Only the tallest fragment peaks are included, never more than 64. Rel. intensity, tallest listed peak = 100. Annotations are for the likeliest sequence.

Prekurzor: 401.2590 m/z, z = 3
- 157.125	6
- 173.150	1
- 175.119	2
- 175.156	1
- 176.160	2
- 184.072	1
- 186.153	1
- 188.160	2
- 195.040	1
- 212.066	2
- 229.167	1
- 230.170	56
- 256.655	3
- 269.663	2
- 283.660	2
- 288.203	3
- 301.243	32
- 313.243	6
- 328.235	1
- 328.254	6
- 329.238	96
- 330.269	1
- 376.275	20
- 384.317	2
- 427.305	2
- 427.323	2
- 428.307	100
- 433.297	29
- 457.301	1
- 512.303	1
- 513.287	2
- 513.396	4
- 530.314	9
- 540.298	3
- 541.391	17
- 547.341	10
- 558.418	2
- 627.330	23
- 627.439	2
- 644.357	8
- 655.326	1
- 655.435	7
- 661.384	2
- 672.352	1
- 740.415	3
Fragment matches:
428.307,b2
329.238,b1
230.170,cleaved tag
301.243,a1
433.297,y2
376.275,y1
541.391,b3
547.341,y3
530.314,y3-NH3
644.357,y4-NH3
655.435,b4
513.396,a3
661.384,y4
627.439,a4
Top hit: [TMT6plex]-VVINNGK[TMT6plex] (prob. 99%)
Elemental formula: C48[13C]8H98N12[15N]2O14; Theoretical neutral mass: 1200.7596 Da; Backbone bonds with an ion: 6 of 6; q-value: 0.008; Organism: Drosophila melanogaster; Residues whose order the peaks leave open: none

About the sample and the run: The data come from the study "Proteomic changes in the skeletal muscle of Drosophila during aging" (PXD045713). The sample derives from Drosophila melanogaster. Sample conditions: run type: fraction series; strain: w1118; material: thorax (skeletal muscle), male; mixed conditions: age 1 week and 8 weeks; fraction: 4. Proteins were digested with trypsin. Mass spectrometer: Orbitrap Fusion. Fragmentation method: HCD.